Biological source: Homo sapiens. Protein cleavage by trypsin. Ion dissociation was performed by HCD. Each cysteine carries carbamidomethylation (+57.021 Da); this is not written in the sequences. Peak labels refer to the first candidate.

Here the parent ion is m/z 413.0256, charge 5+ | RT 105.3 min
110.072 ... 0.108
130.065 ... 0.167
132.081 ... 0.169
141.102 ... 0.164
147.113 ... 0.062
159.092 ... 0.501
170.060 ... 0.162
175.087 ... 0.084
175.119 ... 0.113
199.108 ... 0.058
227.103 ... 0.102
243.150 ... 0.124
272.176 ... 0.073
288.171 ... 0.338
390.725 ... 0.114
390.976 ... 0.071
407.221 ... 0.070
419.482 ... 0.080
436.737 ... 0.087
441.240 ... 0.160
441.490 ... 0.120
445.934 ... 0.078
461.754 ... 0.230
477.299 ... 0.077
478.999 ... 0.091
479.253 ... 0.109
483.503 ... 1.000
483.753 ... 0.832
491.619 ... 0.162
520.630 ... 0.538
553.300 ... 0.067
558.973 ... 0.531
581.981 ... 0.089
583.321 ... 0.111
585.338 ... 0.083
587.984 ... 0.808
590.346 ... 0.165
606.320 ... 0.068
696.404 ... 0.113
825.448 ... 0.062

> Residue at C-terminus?
R, that is, arginine.

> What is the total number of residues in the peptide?
The peptide has 17 residues.

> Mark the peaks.
175.119 y_1
585.338 y_5
477.299 y_8++
590.346 y_10++
445.934 y_11+++
491.619 y_12+++
520.630 y_13+++
558.973 y_14+++
587.984 y_15+++
272.176 a_2
110.072 imm H
159.092 imm W

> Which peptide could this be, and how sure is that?
LWSN(deam)SHRPELVRPALER
Probability correct: 98%
Other contenders: none found

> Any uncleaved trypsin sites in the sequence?
Zero.

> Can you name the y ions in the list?
y1, y5, y8, y10, y11, y12, y13, y14 and y15.